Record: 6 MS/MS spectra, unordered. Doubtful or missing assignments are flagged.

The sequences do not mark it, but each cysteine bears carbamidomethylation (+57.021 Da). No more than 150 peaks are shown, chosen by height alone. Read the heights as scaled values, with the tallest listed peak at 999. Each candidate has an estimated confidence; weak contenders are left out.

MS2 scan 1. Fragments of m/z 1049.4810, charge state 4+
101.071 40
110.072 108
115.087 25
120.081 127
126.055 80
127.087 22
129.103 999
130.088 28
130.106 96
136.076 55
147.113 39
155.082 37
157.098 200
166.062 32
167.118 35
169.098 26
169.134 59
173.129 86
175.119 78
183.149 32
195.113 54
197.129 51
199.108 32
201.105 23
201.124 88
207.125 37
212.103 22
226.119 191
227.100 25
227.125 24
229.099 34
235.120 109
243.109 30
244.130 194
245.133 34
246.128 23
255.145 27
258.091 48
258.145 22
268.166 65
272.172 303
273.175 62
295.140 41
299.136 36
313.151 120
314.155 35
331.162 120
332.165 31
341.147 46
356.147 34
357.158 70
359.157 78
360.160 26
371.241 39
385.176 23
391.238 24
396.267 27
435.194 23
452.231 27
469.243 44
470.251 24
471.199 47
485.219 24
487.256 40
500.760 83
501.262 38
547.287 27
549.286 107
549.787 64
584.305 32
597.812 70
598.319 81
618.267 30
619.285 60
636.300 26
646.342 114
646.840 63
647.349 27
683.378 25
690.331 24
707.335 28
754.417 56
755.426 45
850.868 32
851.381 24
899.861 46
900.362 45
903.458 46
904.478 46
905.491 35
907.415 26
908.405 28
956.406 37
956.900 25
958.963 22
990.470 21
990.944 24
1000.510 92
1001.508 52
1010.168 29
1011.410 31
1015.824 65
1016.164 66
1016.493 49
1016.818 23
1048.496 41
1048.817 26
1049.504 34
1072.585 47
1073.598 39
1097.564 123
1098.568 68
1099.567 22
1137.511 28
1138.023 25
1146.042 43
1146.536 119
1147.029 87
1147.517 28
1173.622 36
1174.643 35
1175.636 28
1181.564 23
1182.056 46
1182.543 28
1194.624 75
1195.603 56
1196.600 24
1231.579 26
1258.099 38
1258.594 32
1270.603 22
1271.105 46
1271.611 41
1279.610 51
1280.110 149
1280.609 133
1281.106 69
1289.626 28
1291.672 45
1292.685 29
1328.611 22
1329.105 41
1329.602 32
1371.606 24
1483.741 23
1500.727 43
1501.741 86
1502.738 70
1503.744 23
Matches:
1. QSVHQDAFDVHS[Phospho]PTGEIPMQNFQNGGPPPPPVASSWEK selected as M+2 | 0.40
2. QSVHQDAFDVHS[Phospho]PTGEIPMQNFQN[Deamidated]GGPPPPPVASSWEK selected as M+1 | 0.05
3. QSVHQDAFDVHSPT[Phospho]GEIPMQNFQNGGPPPPPVASSWEK selected as M+2 | 0.05
Ion assignments for the first candidate: 101.07 a1 | 110.07 Imm-H | 120.08 Imm-F | 129.10 y1-H2O | 130.09 y1-NH3 | 130.11 y1-H2O+i | 147.11 y1 | 212.10 GGP internal | 258.15 y2-H2O | 268.17 PVA internal | 357.16 PMQ internal | 391.24 PPPV internal | 452.23 b4 | 500.76 y9^2 | 501.26 y9^2+i | 549.29 y10^2 | 549.79 y10^2+i | 597.81 y11^2 | 598.32 y11^2+i | 618.27 PMQNF internal | 636.30 y5 | 646.34 y12^2 | 646.84 y12^2+i | 707.34 y6 | 899.86 b16-NH3^2 | 900.36 b16-NH3^2+i | 903.46 y8 | 956.41 b17-NH3^2 | 956.90 b17-NH3^2+i | 1000.51 y9 | 1001.51 y9+i | 1011.41 b9-NH3 | 1097.56 y10 | 1098.57 y10+i | 1099.57 y10+2i | 1194.62 y11 | 1291.67 y12 | 1292.69 y12+i | 1501.74 y15-H2O | 1502.74 y15-H2O+i | 1503.74 y15-H2O+2i

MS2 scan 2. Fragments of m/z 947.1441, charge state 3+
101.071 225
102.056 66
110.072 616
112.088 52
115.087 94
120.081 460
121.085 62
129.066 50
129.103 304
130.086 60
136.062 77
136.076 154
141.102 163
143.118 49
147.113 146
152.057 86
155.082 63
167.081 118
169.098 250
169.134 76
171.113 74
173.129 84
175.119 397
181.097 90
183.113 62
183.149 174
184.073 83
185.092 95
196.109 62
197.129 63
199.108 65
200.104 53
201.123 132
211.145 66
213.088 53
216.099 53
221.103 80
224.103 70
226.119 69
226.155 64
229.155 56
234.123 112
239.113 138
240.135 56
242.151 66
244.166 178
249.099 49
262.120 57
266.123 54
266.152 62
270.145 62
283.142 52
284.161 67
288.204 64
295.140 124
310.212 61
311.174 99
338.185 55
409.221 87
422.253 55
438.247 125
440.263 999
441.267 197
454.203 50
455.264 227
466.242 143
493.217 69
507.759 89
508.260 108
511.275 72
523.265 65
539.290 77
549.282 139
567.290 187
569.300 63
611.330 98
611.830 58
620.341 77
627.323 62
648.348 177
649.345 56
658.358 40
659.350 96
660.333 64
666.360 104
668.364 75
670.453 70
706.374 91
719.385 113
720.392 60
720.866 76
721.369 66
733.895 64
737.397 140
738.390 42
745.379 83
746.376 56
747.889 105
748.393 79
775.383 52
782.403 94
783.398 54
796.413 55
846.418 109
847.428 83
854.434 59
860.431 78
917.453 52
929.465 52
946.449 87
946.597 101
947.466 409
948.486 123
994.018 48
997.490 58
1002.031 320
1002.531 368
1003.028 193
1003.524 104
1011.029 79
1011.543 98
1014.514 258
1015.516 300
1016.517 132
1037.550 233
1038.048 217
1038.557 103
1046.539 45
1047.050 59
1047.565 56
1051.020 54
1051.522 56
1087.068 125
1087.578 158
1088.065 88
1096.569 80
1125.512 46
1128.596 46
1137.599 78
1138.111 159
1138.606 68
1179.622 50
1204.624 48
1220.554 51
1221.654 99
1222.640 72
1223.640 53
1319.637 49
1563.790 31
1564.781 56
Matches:
1. LSQHTVAPSVGAQELPS[Phospho]FGAPRSPPAR selected as M+2 | 0.40
2. LSQHTVAPSVGAQELPSFGAPRS[Phospho]PPAR selected as M+2 | 0.40
3. LSQHTVAPS[Phospho]VGAQELPSFGAPRSPPAR selected as M+2 | 0.10
The site of the modification is ambiguous.
Ion assignments for the first candidate: 101.07 Imm-Q | 102.06 Imm-E | 110.07 Imm-H | 112.09 Imm-R-NH3 | 120.08 Imm-F | 121.09 Imm-F+i | 129.07 GA internal | 141.10 AP-CO internal | 143.12 VA-CO internal | 167.08 PS-H2O internal | 169.10 AP internal | 171.11 VA internal | 173.13 a2 | 175.12 y1 | 183.11 b2-H2O | 183.15 LP-CO internal | 185.09 PS internal | 200.10 AQ internal | 201.12 b2 | 211.15 LP internal | 216.10 SQ internal | 221.10 HT-H2O internal | 226.12 GAP internal | 239.11 HT internal | 266.15 PPA internal | 284.16 PSV internal | 311.17 b3-H2O | 338.19 HTV internal | 409.22 HTVA internal | 422.25 y4-H2O | 438.25 a4 | 440.26 y4 | 441.27 y4+i | 454.20 SQHT internal | 466.24 b4 | 539.29 b11^2 | 549.28 b5-H2O | 567.29 b5 | 611.33 y12-H3PO4^2 | 611.83 y12-H3PO4^2+i | 648.35 b6-H2O | 666.36 b6 | 719.39 b7-H2O | 720.39 b7-H2O+i | 737.40 b7 | 1002.03 y20-H3PO4^2 | 1002.53 y20-H3PO4^2+i | 1003.03 y20-H3PO4^2+2i | 1003.52 y20-H3PO4^2+3i | 1051.02 y20^2 | 1051.52 y20^2+i | 1137.60 y23-H3PO4^2 | 1221.65 y12-H3PO4 | 1319.64 y12

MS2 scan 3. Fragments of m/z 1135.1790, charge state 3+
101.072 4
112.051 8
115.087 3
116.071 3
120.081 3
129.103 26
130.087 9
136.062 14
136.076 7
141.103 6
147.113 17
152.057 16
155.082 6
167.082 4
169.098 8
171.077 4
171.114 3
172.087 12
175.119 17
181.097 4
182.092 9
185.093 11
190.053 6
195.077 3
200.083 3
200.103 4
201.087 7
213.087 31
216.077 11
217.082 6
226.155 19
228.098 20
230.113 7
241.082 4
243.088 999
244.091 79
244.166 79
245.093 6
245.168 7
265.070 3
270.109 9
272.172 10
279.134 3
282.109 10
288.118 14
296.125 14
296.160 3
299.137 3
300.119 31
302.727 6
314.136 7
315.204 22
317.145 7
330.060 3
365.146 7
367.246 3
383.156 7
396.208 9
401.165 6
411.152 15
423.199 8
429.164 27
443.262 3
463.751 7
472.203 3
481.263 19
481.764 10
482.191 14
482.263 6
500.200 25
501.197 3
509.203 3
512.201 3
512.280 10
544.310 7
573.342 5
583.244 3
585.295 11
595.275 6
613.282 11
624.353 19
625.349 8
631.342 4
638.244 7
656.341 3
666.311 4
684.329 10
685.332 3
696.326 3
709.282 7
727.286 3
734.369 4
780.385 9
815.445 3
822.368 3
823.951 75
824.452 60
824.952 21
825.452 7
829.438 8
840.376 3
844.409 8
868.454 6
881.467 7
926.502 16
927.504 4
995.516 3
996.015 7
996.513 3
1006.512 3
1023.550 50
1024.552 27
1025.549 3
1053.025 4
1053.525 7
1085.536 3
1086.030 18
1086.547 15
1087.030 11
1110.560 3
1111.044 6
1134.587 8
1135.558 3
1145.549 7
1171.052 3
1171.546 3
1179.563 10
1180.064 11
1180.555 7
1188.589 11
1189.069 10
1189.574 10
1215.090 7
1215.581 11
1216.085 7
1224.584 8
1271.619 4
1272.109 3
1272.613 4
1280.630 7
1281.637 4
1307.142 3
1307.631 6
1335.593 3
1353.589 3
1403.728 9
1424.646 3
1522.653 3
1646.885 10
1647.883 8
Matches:
1. GST[Phospho]PDSEALASSDDEVDPLRQEPPPTSTQAPK selected as M+1 | 0.15
2. GSTPDSEALAS[Phospho]SDDEVDPLRQEPPPTSTQAPK selected as M+1 | 0.15
3. GSTPDSEALASS[Phospho]DDEVDPLRQEPPPTSTQAPK selected as M+1 | 0.15
4. GSTPDS[Phospho]EALASSDDEVDPLRQEPPPTSTQAPK selected as M+1 | 0.05
The site of the modification is ambiguous.
Ion assignments for the first candidate: 101.07 Imm-Q | 129.10 y1-H2O | 130.09 y1-NH3 | 147.11 y1 | 226.16 y2-H2O | 228.10 b3-H3PO4 | 244.17 y2 | 245.17 y2+i | 315.20 y3 | 443.26 y4 | 463.75 y9^2 | 512.28 y10^2 | 544.31 y5 | 631.34 y6 | 727.29 b8-H3PO4 | 815.45 y15-NH3^2 | 823.95 y15^2 | 824.45 y15^2+i | 824.95 y15^2+2i | 825.45 y15^2+3i | 829.44 y8 | 840.38 b9-H3PO4 | 881.47 y16^2 | 926.50 y9 | 927.50 y9+i | 995.52 y18^2 | 996.02 y18^2+i | 996.51 y18^2+2i | 1006.51 y10-NH3 | 1023.55 y10 | 1024.55 y10+i | 1025.55 y10+2i | 1053.03 y19^2 | 1053.53 y19^2+i | 1145.55 y21-NH3^2 | 1189.07 y22-NH3^2 | 1189.57 y22-NH3^2+i | 1224.58 y23-NH3^2 | 1646.89 y15 | 1647.88 y15+i

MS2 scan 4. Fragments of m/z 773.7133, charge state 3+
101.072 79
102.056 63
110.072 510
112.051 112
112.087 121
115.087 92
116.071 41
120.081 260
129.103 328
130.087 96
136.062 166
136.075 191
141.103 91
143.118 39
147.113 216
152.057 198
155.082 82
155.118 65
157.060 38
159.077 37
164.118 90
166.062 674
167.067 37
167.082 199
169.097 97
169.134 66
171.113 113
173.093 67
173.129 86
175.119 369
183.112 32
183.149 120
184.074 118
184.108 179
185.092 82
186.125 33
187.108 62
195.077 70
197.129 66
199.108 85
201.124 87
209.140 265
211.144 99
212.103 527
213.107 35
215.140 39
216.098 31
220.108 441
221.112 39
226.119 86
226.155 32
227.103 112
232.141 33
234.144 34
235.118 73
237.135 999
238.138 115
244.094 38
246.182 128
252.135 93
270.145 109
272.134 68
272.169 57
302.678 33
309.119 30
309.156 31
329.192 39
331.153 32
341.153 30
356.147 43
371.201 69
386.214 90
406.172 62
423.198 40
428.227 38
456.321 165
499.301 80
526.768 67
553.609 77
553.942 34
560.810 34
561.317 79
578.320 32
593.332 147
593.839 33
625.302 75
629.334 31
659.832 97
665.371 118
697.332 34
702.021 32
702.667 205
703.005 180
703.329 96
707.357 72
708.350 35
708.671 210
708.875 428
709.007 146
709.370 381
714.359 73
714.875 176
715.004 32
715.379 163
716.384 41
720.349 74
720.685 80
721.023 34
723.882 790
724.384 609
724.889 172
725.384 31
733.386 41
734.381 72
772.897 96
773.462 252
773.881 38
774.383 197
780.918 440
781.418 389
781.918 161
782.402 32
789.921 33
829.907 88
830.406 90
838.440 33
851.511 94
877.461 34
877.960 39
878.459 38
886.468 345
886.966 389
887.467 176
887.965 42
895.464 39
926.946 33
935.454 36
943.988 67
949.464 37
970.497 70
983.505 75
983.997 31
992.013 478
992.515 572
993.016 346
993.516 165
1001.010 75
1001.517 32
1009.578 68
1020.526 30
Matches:
1. VHPNPNPGATNPTTRPS[Phospho]IGPGR selected as M+2 | 0.70
2. VHPNPNPGATNPTT[Phospho]RPSIGPGR selected as M+2 | 0.10
3. VHPNPNPGATNPT[Phospho]TRPSIGPGR selected as M+2 | 0.10
The site of the modification is ambiguous.
Ion assignments for the first candidate: 110.07 Imm-H | 112.09 Imm-R-NH3 | 175.12 y1 | 209.14 a2 | 212.10 GPG internal | 213.11 GPG internal+i | 226.12 PGA internal | 232.14 y2 | 237.14 b2 | 238.14 b2+i | 309.16 PNP internal | 329.19 y3 | 386.21 y4 | 423.20 PNPN internal | 499.30 y5 | 560.81 y11-H3PO4^2 | 561.32 y11-H3PO4^2+i | 665.37 y7-H3PO4 | 708.35 y13-H2O^2 | 780.92 y16-H3PO4^2 | 781.42 y16-H3PO4^2+i | 781.92 y16-H3PO4^2+2i | 829.91 y16^2 | 830.41 y16^2+i | 886.47 y18-H3PO4^2 | 886.97 y18-H3PO4^2+i | 887.47 y18-H3PO4^2+2i | 887.97 y18-H3PO4^2+3i | 926.95 y18-NH3^2 | 935.45 y18^2 | 992.01 y20-H3PO4^2 | 992.52 y20-H3PO4^2+i | 993.02 y20-H3PO4^2+2i | 993.52 y20-H3PO4^2+3i

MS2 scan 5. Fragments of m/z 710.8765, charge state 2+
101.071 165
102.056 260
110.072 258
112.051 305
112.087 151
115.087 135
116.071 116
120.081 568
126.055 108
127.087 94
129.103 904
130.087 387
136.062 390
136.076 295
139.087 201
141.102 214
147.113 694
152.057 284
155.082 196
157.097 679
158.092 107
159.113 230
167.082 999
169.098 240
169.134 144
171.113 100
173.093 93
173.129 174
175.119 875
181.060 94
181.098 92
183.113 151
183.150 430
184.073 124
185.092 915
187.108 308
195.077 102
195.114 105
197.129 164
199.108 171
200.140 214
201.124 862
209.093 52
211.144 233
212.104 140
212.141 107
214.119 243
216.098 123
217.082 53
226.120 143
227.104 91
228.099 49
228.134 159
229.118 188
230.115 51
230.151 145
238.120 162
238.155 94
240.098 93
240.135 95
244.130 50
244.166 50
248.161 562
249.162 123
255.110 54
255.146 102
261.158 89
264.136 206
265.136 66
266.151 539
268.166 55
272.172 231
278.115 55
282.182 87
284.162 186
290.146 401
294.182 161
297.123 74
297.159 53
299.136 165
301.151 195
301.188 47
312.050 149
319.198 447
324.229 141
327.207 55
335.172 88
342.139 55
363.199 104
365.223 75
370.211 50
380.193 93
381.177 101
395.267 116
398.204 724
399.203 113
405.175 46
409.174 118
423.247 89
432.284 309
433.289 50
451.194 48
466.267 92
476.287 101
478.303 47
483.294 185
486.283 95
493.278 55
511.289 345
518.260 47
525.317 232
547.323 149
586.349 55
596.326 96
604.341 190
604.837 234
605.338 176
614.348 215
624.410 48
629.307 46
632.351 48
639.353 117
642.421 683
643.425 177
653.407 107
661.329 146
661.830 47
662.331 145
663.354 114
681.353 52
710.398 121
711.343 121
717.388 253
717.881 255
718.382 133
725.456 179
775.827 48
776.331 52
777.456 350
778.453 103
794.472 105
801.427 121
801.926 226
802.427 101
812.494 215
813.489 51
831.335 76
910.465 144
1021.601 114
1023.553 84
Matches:
1. PSVNIST[Phospho]PILATK | 0.85
2. PSVNIS[Phospho]TPILATK | 0.15
The site of the modification is ambiguous.
Ion assignments for the first candidate: 129.10 y1-H2O | 130.09 y1-NH3 | 147.11 y1 | 157.10 a2 | 167.08 b2-H2O | 185.09 b2 | 230.15 y2-H2O | 248.16 y2 | 249.16 y2+i | 266.15 b3-H2O | 284.16 b3 | 301.15 SVN internal | 301.19 y3-H2O | 319.20 y3 | 324.23 PIL internal | 370.21 a4 | 380.19 b4-H2O | 381.18 b4-NH3 | 395.27 PILA internal | 398.20 b4 | 432.28 y4 | 433.29 y4+i | 483.29 a5 | 493.28 b5-H2O | 511.29 b5 | 624.41 y6-H2O | 642.42 y6 | 643.43 y6+i | 681.35 b7-H3PO4 | 725.46 y7-H3PO4 | 812.49 y8-H3PO4 | 910.47 y8 | 1023.55 y9

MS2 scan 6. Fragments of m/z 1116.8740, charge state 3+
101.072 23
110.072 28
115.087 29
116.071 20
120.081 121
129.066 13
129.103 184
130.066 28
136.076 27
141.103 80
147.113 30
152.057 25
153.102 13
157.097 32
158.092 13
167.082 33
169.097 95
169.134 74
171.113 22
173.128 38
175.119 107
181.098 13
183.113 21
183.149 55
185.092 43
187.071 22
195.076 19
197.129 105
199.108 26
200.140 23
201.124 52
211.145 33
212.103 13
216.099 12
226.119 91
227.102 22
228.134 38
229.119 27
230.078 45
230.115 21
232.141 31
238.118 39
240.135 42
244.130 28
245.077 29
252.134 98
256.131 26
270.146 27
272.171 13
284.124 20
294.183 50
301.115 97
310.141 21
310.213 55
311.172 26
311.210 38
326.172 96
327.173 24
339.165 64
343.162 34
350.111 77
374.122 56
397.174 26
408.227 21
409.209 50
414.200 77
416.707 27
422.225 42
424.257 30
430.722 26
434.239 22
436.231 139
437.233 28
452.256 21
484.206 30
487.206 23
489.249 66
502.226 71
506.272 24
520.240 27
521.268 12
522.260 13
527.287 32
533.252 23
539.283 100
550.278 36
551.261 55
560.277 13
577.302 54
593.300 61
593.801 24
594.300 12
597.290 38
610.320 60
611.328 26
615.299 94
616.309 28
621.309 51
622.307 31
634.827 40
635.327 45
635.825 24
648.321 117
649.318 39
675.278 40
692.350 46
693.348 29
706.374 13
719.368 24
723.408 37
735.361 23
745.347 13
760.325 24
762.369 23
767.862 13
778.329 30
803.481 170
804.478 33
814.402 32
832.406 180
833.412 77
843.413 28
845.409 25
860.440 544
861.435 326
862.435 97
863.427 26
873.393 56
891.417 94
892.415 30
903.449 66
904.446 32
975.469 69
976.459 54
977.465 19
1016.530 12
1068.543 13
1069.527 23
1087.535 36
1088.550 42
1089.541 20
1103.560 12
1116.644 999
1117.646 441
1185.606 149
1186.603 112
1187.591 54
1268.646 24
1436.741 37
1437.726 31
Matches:
1. EFKDEEIPVIN[Deamidated]DAILSPAT[Phospho]PLDPAAANGFGR | 0.60
2. EFKDEEIPVINDAILSPAT[Phospho]PLDPAAANGFGR selected as M+1 | 0.25
The extra dalton could be deamidation or an isotope peak.
Ion assignments for the first candidate: 120.08 Imm-F | 158.09 y1-NH3 | 175.12 y1 | 232.14 y2 | 238.12 SPA-H2O internal | 240.14 PAA internal | 256.13 SPA internal | 284.12 DPA internal | 310.21 IPV internal | 311.17 PAAA internal | 326.17 PLD internal | 327.17 PLD internal+i | 350.11 PAT[Phospho] internal | 374.12 DEE internal | 430.72 y9^2 | 436.23 y4 | 437.23 y4+i | 487.21 DEEI internal | 502.23 b4-H2O | 520.24 b4 | 533.25 y5-NH3 | 550.28 y5 | 593.30 y12^2 | 593.80 y12^2+i | 594.30 y12^2+2i | 621.31 y6 | 622.31 y6+i | 634.83 y13-H3PO4^2 | 635.33 y13-H3PO4^2+i | 635.83 y13-H3PO4^2+2i | 675.28 PAT[Phospho]PLD internal | 692.35 y7 | 693.35 y7+i | 760.33 b6-H2O | 767.86 y15^2 | 778.33 b6 | 843.41 y9-NH3 | 860.44 y9 | 873.39 b7-H2O | 891.42 b7 | 892.42 b7+i | 975.47 y10 | 1069.53 b9-H2O | 1087.54 b9 | 1088.55 y11 | 1185.61 y12 | 1186.60 y12+i | 1187.59 b21^2 | 1268.65 y13-H3PO4 | 1436.74 y15-H3PO4

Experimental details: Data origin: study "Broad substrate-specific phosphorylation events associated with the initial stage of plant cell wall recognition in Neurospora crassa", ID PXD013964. organism=Neurospora crassa. Proteolysis: trypsin. For these measurements the instrument was Q Exactive.